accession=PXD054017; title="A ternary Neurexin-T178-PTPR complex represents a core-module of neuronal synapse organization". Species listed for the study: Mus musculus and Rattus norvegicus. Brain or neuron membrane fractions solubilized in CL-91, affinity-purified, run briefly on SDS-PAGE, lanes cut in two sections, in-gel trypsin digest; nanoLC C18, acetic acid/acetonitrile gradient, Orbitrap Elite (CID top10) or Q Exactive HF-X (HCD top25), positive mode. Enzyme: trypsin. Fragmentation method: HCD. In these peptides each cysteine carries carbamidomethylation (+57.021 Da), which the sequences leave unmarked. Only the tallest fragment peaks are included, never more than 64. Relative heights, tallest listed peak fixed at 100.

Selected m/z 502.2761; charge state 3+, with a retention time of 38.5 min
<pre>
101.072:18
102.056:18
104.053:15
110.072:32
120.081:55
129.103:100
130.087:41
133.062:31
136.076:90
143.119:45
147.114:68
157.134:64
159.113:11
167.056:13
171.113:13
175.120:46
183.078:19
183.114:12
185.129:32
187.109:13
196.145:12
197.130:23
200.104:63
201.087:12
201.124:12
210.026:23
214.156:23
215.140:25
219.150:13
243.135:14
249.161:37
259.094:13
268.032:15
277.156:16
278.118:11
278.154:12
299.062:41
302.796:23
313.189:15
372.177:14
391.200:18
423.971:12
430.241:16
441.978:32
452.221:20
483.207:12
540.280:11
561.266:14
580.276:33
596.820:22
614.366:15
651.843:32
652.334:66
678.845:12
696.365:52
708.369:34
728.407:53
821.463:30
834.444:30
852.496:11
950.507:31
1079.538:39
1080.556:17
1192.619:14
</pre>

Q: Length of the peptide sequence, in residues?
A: Residue count: 13.

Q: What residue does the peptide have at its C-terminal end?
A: K (lysine).

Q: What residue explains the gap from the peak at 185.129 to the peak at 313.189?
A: The separation is 128.060, consistent with glutamine (Q) at residue mass 128.059.

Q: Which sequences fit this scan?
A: IAQLEEIKQSSMK
Match confidence: near certain, 99%

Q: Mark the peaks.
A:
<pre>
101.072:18 immonium Q
102.056:18 immonium E
104.053:15 immonium M
110.072:32 unknown
120.081:55 unknown
129.103:100 y1-H2O
130.087:41 y1-NH3
133.062:31 unknown
136.076:90 unknown
143.119:45 unknown
147.114:68 y1
157.134:64 a2
159.113:11 unknown
167.056:13 unknown
171.113:13 unknown
175.120:46 unknown
183.078:19 unknown
183.114:12 unknown
185.129:32 b2
187.109:13 unknown
196.145:12 unknown
197.130:23 unknown
200.104:63 unknown
201.087:12 unknown
201.124:12 unknown
210.026:23 unknown
214.156:23 unknown
215.140:25 unknown
219.150:13 unknown
243.135:14 unknown
249.161:37 unknown
259.094:13 unknown
268.032:15 unknown
277.156:16 unknown
278.118:11 unknown
278.154:12 y2
299.062:41 unknown
302.796:23 unknown
313.189:15 b3
372.177:14 LEE internal
391.200:18 unknown
423.971:12 unknown
430.241:16 unknown
441.978:32 unknown
452.221:20 y4
483.207:12 unknown
540.280:11 y9^2
561.266:14 unknown
580.276:33 y5
596.820:22 y10^2
614.366:15 unknown
651.843:32 y11-H2O^2
652.334:66 y11-NH3^2
678.845:12 unknown
696.365:52 y12^2
708.369:34 y6
728.407:53 unknown
821.463:30 y7
834.444:30 unknown
852.496:11 unknown
950.507:31 y8
1079.538:39 y9
1080.556:17 unknown
1192.619:14 y10
</pre>

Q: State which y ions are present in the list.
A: y1, y2, y4, y5, y6, y7, y8, y9, y10 and y12.